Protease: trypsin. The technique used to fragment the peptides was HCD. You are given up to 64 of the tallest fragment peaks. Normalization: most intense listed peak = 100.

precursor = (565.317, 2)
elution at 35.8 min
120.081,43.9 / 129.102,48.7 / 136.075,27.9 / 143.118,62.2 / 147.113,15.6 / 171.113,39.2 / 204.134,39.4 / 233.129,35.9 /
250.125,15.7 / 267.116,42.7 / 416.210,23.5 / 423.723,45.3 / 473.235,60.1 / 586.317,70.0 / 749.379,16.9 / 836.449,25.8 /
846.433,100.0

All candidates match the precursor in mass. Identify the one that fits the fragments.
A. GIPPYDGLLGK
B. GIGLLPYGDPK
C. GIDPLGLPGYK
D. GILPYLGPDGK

D (GILPYLGPDGK). How many b and y ions match? 3 for A, 3 for B, 2 for C and 9 for D.

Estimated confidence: 99%
What each peak is: 129.10: y1-H2O; 136.08: imm Y; 143.12: a2; 147.11: y1; 171.11: b2; 204.13: y2; 416.21: y4; 423.72: y8++; 473.24: y5; 586.32: y6; 749.38: y7; 846.43: y8